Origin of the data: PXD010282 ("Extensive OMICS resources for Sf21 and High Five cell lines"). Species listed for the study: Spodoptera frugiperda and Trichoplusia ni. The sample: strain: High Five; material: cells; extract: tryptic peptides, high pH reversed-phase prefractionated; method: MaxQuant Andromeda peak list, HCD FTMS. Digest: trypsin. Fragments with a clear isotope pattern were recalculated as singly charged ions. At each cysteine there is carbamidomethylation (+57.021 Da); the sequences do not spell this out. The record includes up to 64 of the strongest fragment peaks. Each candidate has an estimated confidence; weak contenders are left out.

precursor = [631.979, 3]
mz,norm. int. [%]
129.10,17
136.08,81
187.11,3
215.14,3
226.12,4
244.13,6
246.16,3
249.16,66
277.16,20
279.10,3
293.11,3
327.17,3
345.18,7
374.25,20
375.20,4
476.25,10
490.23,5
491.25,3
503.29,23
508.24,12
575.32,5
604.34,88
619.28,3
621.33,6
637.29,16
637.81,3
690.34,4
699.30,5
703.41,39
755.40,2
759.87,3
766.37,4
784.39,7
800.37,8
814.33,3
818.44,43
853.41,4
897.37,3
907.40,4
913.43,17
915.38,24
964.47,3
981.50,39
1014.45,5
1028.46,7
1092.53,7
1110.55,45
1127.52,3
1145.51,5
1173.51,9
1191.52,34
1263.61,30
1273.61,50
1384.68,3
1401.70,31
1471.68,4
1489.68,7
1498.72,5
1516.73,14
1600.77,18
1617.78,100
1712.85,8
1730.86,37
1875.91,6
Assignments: y3 +ARK (374.25); y4 +E (503.29); y5 +T (604.34); y6 +V (703.41); y7 +D (818.44); y8 +Y (981.50); y9 +E (1110.55); y10 +Y (1273.61); y11 +K (1401.70); y12 +D (1516.73); y13 +T (1617.78); y14 +L (1730.86); b2 +YL (277.16); b5 +TDK (621.33); b6 +Y (784.39); b7 +E (913.43); b9 +YD (1191.52); y1-H2O (129.10); y9-H2O (1092.53); y11-NH3 (1384.68); y12-H2O (1498.72); y14-H2O (1712.85); b6-H2O (766.37); b9-H2O (1173.51); b10-NH3 2+ (637.29); a2 (249.16); int. LT (215.14); int. DK (244.13); int. YD (279.10); int. YE (293.11); int. TDK-H2O (327.17); int. TDK (345.18); int. TDKY (508.24); Imm-Y (136.08)
Peptide matches: {"YLTDKYEYDVTEARK": "99%"}
Mods: none
Calculated mass: 1892.9156 Da
Explained intensity: 82%
Precursor neutral mass: 1892.915 Da
Order not shown by the fragments: A13-K15